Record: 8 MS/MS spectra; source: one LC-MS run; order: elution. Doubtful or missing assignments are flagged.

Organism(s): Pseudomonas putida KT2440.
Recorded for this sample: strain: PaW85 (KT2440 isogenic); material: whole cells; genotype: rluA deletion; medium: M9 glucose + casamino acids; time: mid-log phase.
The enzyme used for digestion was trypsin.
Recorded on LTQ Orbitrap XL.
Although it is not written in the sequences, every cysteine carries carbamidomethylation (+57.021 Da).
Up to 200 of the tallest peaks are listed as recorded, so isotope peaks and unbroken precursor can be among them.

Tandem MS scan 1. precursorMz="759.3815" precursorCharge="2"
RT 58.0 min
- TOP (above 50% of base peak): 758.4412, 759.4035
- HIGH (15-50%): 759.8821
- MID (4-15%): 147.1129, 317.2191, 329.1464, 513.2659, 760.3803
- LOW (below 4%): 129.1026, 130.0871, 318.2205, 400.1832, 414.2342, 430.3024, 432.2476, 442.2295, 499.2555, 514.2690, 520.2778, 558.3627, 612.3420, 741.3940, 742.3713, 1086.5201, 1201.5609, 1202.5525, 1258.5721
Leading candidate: TRASIQNEADN(+0.98)GLK (confidence 0.90)
Marked peaks:
* 147.1129 = y_1+
* 317.2191 = y_3+
* 432.2476 = y_4+
* 1086.5201 = b_10+
* 1258.5721 = b_12+
* 129.1026 = y_1-H2O+
* 130.0871 = y_1-NH3+
* 414.2342 = y_4-H2O+
* 318.2205 = y_3+ isotope

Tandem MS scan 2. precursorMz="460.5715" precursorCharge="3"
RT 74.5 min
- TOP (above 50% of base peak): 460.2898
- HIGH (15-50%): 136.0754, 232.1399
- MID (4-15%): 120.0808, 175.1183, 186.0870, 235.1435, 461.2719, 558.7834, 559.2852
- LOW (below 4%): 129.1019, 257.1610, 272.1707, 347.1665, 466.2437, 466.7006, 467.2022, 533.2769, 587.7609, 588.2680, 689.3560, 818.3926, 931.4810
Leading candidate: YVGQLEDKVDGR with an M+1 precursor (confidence 0.99)
Marked peaks:
* 175.1183 = y_1+
* 232.1399 = y_2+
* 347.1665 = y_3+
* 689.3560 = y_6+
* 818.3926 = y_7+
* 931.4810 = y_8+
* 466.2437 = y_8++
* 558.7834 = y_10++
* 235.1435 = a_2+
* 186.0870 = internal GQ
* 136.0754 = imm. Y
* 559.2852 = y_10++ isotope

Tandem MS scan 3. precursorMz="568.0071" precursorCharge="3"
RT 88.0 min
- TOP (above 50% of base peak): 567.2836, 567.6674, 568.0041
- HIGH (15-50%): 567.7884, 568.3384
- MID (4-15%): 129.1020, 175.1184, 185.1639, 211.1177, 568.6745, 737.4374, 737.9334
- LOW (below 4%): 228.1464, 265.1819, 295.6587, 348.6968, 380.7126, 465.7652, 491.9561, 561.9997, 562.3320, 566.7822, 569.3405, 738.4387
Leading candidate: ARPHQLGVALEVVRR with an M+1 precursor (confidence 0.90)
Marked peaks:
* 175.1184 = y_1+
* 265.1819 = y_4++
* 737.4374 = y_13++
* 491.9561 = y_13+++
* 228.1464 = b_2+
* 295.6587 = b_5++
* 380.7126 = b_7++
* 465.7652 = b_9++
* 211.1177 = b_2-NH3+
* 561.9997 = p-NH3+++
* 567.6674 = p+++
* 562.3320 = p-NH3+++ isotope
* 568.0041 = p+++ isotope
* 568.3384 = p+++ 2nd isotope
* 568.6745 = p+++ 3rd isotope
* 737.9334 = y_13++ isotope
* 738.4387 = y_13++ 2nd isotope

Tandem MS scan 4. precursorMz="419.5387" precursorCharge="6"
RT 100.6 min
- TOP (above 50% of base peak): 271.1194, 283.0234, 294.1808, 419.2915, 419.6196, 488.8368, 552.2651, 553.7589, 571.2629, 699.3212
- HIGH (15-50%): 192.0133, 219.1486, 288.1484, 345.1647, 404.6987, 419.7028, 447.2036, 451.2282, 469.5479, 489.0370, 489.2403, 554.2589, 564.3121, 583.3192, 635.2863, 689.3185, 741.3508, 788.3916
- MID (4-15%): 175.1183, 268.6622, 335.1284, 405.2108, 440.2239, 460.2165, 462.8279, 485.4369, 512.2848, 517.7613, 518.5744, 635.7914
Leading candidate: AMRPGEEHGVNYHFVVHEEFK (confidence 0.60) or AMRPGEQHGVNYHFVVHEEFK with an M+1 precursor (confidence 0.25)
Another sequence also explains some of the peaks.
Marked peaks under the best match:
* 294.1808 = y_2+
* 552.2651 = y_4+
* 689.3185 = y_5+
* 345.1647 = y_5++
* 788.3916 = y_6+
* 517.7613 = y_8++
* 405.2108 = y_3-H2O+
* 440.2239 = internal RPGE

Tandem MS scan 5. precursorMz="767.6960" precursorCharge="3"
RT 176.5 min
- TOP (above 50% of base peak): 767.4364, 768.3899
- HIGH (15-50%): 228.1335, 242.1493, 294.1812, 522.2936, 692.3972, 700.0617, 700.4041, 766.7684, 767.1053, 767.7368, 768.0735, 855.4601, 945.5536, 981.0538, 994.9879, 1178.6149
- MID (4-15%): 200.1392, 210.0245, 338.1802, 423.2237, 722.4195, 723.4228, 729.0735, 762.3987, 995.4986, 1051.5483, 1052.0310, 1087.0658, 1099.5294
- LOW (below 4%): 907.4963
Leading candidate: LQVQTLDENCDEYGIVEFK with an M+1 precursor (confidence 0.85)
Marked peaks:
* 294.1812 = y_2+
* 423.2237 = y_3+
* 522.2936 = y_4+
* 692.3972 = y_6+
* 855.4601 = y_7+
* 1099.5294 = y_9+
* 242.1493 = b_2+

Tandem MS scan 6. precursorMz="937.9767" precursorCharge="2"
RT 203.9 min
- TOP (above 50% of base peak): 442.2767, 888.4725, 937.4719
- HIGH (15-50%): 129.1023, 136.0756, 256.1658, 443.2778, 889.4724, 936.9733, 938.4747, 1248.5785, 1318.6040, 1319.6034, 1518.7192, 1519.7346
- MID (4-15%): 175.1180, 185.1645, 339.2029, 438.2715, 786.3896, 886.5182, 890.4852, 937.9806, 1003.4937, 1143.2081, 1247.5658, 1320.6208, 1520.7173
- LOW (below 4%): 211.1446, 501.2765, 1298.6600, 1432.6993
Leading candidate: GVVVSIAEDDPYWPGLR with an M+2 precursor (confidence 0.99)
Marked peaks:
* 175.1180 = y_1+
* 442.2767 = y_4+
* 888.4725 = y_7+
* 1003.4937 = y_8+
* 1247.5658 = y_10+
* 1318.6040 = y_11+
* 1518.7192 = y_13+
* 256.1658 = b_3+
* 129.1023 = a_2+
* 936.9733 = p++
* 136.0756 = imm. Y
* 443.2778 = y_4+ isotope
* 889.4724 = y_7+ isotope
* 937.4719 = p++ isotope
* 937.9806 = p++ 2nd isotope
* 938.4747 = p++ 3rd isotope
* 1248.5785 = y_10+ isotope
* 1319.6034 = y_11+ isotope
* 1519.7346 = y_13+ isotope

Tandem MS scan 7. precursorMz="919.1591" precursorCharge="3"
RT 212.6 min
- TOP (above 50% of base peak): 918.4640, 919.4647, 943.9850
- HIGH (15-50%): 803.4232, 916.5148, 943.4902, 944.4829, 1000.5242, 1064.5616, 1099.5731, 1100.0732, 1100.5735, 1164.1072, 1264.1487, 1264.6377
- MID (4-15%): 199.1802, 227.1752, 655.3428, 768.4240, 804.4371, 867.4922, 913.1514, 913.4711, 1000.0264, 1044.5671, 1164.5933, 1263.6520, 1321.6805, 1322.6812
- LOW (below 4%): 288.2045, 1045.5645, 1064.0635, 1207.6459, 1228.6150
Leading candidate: LVEGGAQLVPVGPDVNYQLTADLVER with an M+3 precursor (confidence 0.90)
Marked peaks:
* 803.4232 = y_7+
* 916.5148 = y_8+
* 1044.5671 = y_9+
* 1207.6459 = y_10+
* 1321.6805 = y_11+
* 943.4902 = y_17++
* 655.3428 = b_7+
* 768.4240 = b_8+
* 867.4922 = b_9+
* 943.9850 = y_17++ isotope
* 944.4829 = y_17++ 2nd isotope
* 1045.5645 = y_9+ isotope
* 1322.6812 = y_11+ isotope

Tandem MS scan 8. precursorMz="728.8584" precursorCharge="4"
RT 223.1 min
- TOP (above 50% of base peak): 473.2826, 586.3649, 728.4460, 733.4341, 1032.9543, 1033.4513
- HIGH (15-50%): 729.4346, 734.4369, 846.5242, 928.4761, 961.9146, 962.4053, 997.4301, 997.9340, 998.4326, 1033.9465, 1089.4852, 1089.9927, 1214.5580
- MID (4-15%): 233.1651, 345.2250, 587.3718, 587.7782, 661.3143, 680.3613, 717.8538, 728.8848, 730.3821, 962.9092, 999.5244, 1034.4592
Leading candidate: MMNLSSSFDHRVVDGMDAALFIQAVR with an M+2 precursor (confidence 0.90)
Marked peaks:
* 345.2250 = y_3+
* 473.2826 = y_4+
* 586.3649 = y_5+
* 733.4341 = y_6+
* 846.5242 = y_7+
* 961.9146 = b_17++
* 997.4301 = b_18++
* 1032.9543 = b_19++
* 1089.4852 = b_20++
* 587.3718 = y_5+ isotope
* 734.4369 = y_6+ isotope
* 997.9340 = b_18++ isotope
* 998.4326 = b_18++ 2nd isotope
* 1033.4513 = b_19++ isotope
* 1033.9465 = b_19++ 2nd isotope
* 1089.9927 = b_20++ isotope